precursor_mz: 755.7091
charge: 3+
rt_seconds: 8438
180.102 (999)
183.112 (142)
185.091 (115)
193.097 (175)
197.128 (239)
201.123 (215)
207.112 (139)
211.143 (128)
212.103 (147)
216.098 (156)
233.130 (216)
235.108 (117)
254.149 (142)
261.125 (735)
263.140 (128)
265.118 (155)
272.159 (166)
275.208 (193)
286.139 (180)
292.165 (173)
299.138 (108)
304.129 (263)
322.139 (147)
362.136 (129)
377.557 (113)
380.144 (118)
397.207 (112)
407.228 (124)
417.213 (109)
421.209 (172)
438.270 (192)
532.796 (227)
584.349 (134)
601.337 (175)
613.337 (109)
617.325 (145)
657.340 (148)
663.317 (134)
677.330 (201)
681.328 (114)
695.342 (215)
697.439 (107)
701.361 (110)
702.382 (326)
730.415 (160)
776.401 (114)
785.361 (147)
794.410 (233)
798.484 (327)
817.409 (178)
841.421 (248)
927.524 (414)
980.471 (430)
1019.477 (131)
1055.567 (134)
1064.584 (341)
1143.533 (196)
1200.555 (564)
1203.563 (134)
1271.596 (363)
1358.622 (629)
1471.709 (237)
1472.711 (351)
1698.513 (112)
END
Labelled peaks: {"b2-CH4SO": 197.128, "int. SAG": 216.098, "a2": 233.130, "int. LGT-H2O": 254.149, "b2": 261.125, "int. LGT": 272.159, "y2": 275.208, "int. GTY-H2O": 304.129, "int. GTY": 322.139, "int. YDT-H2O": 362.136, "int. YDT": 380.144, "int. GTYV": 421.209, "y3": 438.270, "y4": 601.337, "b6-H2O": 677.330, "b6": 695.342, "y5": 702.382, "b7-CH4SO": 730.415, "b7-H2O": 776.401, "b7": 794.410, "y6": 817.409, "y7": 980.471, "y8": 1143.533, "y9": 1200.555, "y10": 1271.596, "y11": 1358.622, "y12": 1471.709, "y12 M+1": 1472.711}
Putative IDs:
- IM(+15.99)LGTYVLSAGYYDTYYKK (99%)
Precursor mass error: -0.9 ppm
Backbone bonds with an ion: 13 of 18
Precursor neutral mass: 2264.105 Da

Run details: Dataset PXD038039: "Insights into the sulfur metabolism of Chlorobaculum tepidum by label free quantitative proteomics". Organism of origin: Chlorobaculum tepidum TLS. Experimental condition: material: whole cell lysate; time: 20 hours post incubation. The enzyme used for digestion was trypsin. Precursor fragmentation: HCD.